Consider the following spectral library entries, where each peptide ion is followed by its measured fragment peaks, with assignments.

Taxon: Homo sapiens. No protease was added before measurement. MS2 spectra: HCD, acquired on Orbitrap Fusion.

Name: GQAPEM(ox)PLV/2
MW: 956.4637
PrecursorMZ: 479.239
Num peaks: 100
84.044 151 imm(E-H2O)
84.081 364
86.096 489 imm(L/I)
102.055 75 imm(E)
110.071 107
115.086 71
116.070 39
118.086 254 y1+
120.081 66
129.066 162
129.102 407
136.076 82
141.066 107
146.579 52
146.587 57
146.594 96
146.602 162
146.611 372
146.620 220
146.628 159
146.636 73
146.644 62
146.652 41
152.034 118
169.061 399 b2-NH3+
169.097 53
173.128 85
181.097 42
183.149 329
186.087 999 b2+
198.058 99
199.108 70
201.123 42
211.144 163
212.103 40
213.087 45
225.171 47
226.119 64
227.103 284
231.170 53 y2+
240.098 65 b3-NH3+
244.129 57
245.095 38
248.095 75
255.080 81
256.064 65
257.124 476 b3+
277.085 73
283.075 68
288.090 58
298.140 67 internal APE
301.085 53
310.140 106
315.631 44
328.223 447 y3+
337.150 40 b4-NH3+
351.122 199
356.128 42 internal PEM(ox)-H2O
364.158 45
374.138 542 internal PEM(ox)
385.219 68
389.732 50
398.193 40
405.133 85
406.702 212
411.260 37 y4-CH4SO+
420.700 170
427.233 40
445.175 138 internal APEM(ox)
457.244 39 y4-H2O+
465.254 48
470.245 43
471.478 59
475.259 84 y4+
483.219 85 b5+
549.231 51
549.315 59
556.278 77
566.256 55 b6-CH4SO+
584.275 95 internal PEM(ox)PL
603.360 70
613.229 94 b6-NH3+
627.317 54
627.812 54
628.316 55
630.254 542 b6+
637.355 43 y6-CH4SO+
655.310 78
661.367 84
678.336 51
688.447 42
698.314 45
701.352 402 y6+
708.391 54 y7-CH4SO+
716.444 90
727.306 70 b7+
772.387 199 y7+
823.364 44 b8-NH3+
831.469 169
840.389 120 b8+
Assignment confidence: almost certain, 99%

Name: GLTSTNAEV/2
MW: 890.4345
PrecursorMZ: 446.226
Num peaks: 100
84.044 283 imm(E-H2O)
84.081 31
86.096 499 imm(L/I)
87.055 69 imm(N)
91.057 244
92.057 31
102.055 478 imm(E)
118.086 999 y1+
129.102 31
130.050 42
143.081 61
143.118 760 a2+
149.045 44
157.133 27
158.092 26 internal NA-CO
161.092 39 internal TS-CO
167.055 159
168.055 51
171.076 108 internal TS-H2O
171.113 332 b2+
173.092 40 internal AE-CO
173.483 50
183.113 155
186.087 86 internal NA
189.087 46 internal TS
201.087 115 internal AE
215.139 26 internal LT
216.098 76 internal TN
225.043 66
226.044 33
227.139 37
229.118 254 y2-H2O+
242.114 31
247.129 61 y2+
252.098 24
254.114 33
254.150 48 b3-H2O+
269.125 23 internal TNA-H2O
272.125 28
272.161 137 b3+
285.120 28 internal STN-H2O
287.135 66 internal TNA
303.131 34 internal STN
315.130 48 internal NAE
318.166 40 y3+
323.169 41
325.987 31
341.182 55 b4-H2O+
342.019 47
342.997 29
343.997 61
359.029 242
359.193 25 b4+
360.029 782
370.167 48
374.167 47 internal STNA
378.680 111
379.176 26
386.167 24
387.686 36
399.152 25
404.177 24 internal TSTN
416.178 30 internal TNAE
424.220 39
428.215 56
430.090 557
437.220 44 p-H2O++
440.178 25
442.230 48 b5-H2O+
448.100 40
457.204 34
458.188 25
475.215 88
503.211 53
521.236 26
533.255 25 y5+
538.263 44
539.247 28
556.273 77 b6-H2O+
568.237 25
574.283 48 b6+
586.246 52
587.233 25
604.258 100
609.299 48
610.285 75
620.288 56 y6+
627.310 169 b7-H2O+
628.302 80
645.320 155 b7+
703.321 29 y7-H2O+
704.313 29 y7-NH3+
721.333 179 y7+
729.342 29
738.341 92
739.328 101
756.352 341 b8-H2O+
757.345 170
758.338 37
774.362 214 b8+
Assignment confidence: almost certain, 99%

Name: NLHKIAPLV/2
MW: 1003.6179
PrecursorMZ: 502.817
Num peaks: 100
84.044 61
84.081 567 imm(K-NH3)
86.096 742 imm(L/I)
88.039 39
102.055 47
110.071 177 imm(H)
112.087 45
115.087 80
118.086 207 y1+
120.081 187
129.102 999
132.102 31
136.075 33
141.102 38
143.118 788
155.118 43
171.113 81
171.149 32
173.128 108
173.479 36
183.113 120
183.149 90
189.123 210
197.103 101
199.144 31
200.139 165 a2+
201.123 51
211.144 45
214.130 45
228.135 35 b2+
229.118 152
247.129 30
249.123 49
251.150 29
277.118 71
296.173 88
299.062 94
325.198 41
328.224 78 y3+
342.224 58
347.183 42 b3-H2O+
352.216 51
359.206 41
365.193 84 b3+
365.740 63
368.212 29
379.246 31
379.738 30
387.735 31 b7++
389.254 57 y7++
396.272 50
409.210 158
409.234 50
413.299 28
417.746 302
424.267 31
430.261 43
432.271 49
444.258 126
444.279 61 b8++
450.283 46
453.264 78
458.745 221
460.267 38
474.287 29
485.279 36
492.780 30
493.287 35 b4+
493.793 44
506.192 32
512.331 77
543.341 46
560.367 63
561.315 64
571.338 54
583.404 53
588.362 79 b5-H2O+
589.310 109
606.372 63 b5+
607.320 171
611.399 43
619.276 106
640.440 28 y6+
677.409 102 b6+
689.407 54
690.350 37
706.388 793
717.404 140
718.344 297
730.472 74
735.415 120
753.413 49
758.466 118
777.498 89 y7+
803.432 31
815.433 37
817.412 621
834.483 624
859.515 58
887.510 143
Assignment confidence: almost certain, 99%

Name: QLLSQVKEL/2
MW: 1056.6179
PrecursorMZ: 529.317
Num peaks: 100
83.060 38
84.044 171 imm(E-H2O)
84.081 184 imm(K-NH3)
86.096 708 imm(L/I)
101.071 164 a1+
102.055 46 imm(E)
105.066 35
110.071 19
129.066 68
129.102 525
132.102 140 y1+
136.076 16
141.066 37
152.107 15
159.092 15
169.134 35
173.129 41 internal LS-CO
181.061 21
182.129 15
183.113 34 internal LS-H2O
195.113 37
196.145 219
197.129 292
198.088 22 internal SQ-H2O
199.181 42 internal LL-CO
200.140 32 internal QV-CO
201.124 36 internal LS
213.124 15
214.155 290 a2+
216.098 190 internal SQ
224.140 160 b2-H2O+
225.124 55 b2-NH3+
227.176 28 internal LL
228.135 18 internal QV
228.171 97 internal VK
240.135 63 internal KE-H2O
242.150 138 b2+
243.134 205 y2-H2O+
258.145 24 internal KE
261.145 50 y2+
286.140 19
310.213 37
311.172 51 internal LSQ-H2O
315.167 66 internal SQV
329.183 62 internal LSQ
337.224 65 b3-H2O+
338.208 100 b3-NH3+
339.206 20 internal VKE-H2O
355.235 74 b3+
357.214 37 internal VKE
371.230 22 y3-H2O+
389.240 270 y3+
400.256 15
406.246 32
407.230 23
408.746 30 y7++
424.257 37 b4-H2O+
425.241 53 b4-NH3+
428.251 38 internal LSQV
440.767 16
441.282 24
442.267 18 b4+
443.263 17 internal SQVK
445.759 41
454.765 110 b8-H2O++
463.770 82 b8++
468.246 25
488.309 128 y4+
506.312 16
511.307 28
511.801 43
520.313 999 p-H2O++
521.306 39
524.320 22
534.305 41
535.290 38
552.316 137 b5-H2O+
553.304 44 b5-NH3+
554.296 37
572.305 87
598.357 32 y5-H2O+
599.342 36 y5-NH3+
616.368 63 y5+
623.389 25
644.301 18
651.383 126 b6-H2O+
652.371 112 b6-NH3+
667.378 26
669.396 27 b6+
685.389 98 y6-H2O+
703.400 264 y6+
779.479 48 b7-H2O+
780.471 25
797.489 24 b7+
798.476 30 y7-H2O+
816.484 210 y7+
830.379 36
909.506 126 b8-NH3+
926.532 20 b8+
929.567 18 y8+
Assignment confidence: almost certain, 99%

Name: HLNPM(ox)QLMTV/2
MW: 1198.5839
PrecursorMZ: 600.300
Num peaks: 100
86.096 814 imm(L/I)
101.071 147 imm(Q)
104.053 154 imm(M)
110.071 346 imm(H)
118.086 149 y1+
120.080 252
129.102 515
132.102 108
136.075 408
141.102 97
155.082 69
159.091 148
160.079 108
173.128 225
173.481 330
183.112 85
185.165 240
199.180 84
200.139 78
201.123 207 y2-H2O+
213.160 151
219.134 855 y2+
223.156 102 a2+
225.171 67
227.175 77
233.095 128 internal MT
250.166 72
251.150 222 b2+
259.148 67
281.658 134
305.145 122 b5++
313.658 119
337.175 163
347.183 408 b3-H2O+
350.174 159 y3+
365.193 367 b3+
369.174 220 b6++
373.154 126 internal PM(ox)Q
425.716 344 b7++
491.236 407 b8++
493.264 75
493.734 97
508.284 68
532.757 134 b9-H2O++
541.761 620 b9++
548.243 139
562.241 448
562.312 102
574.781 106
577.794 71
582.290 157
583.452 74
585.194 82
585.762 86
590.811 67
591.295 865 p-H2O++
592.312 69
597.207 68
603.446 73
606.095 72
609.283 274 b5+
610.002 72
611.635 159
613.803 72
614.033 76
624.346 96
624.667 67
629.020 78
631.966 77
632.434 75
635.810 111
644.963 68
645.856 80
648.655 79
653.761 100
653.963 70
657.963 105
658.338 74
658.525 69
660.089 68
668.128 89
674.063 68
694.530 113
702.394 66
714.418 90
736.383 125
737.341 612 b6+
744.362 100
758.430 83
800.382 86
800.907 89
835.402 89 y7+
850.424 719 b7+
917.463 98 b8-CH4SO+
922.463 114
932.480 82
981.465 999 b8+
986.457 135
1064.502 94 b9-H2O+
1071.373 70
Assignment confidence: almost certain, 99%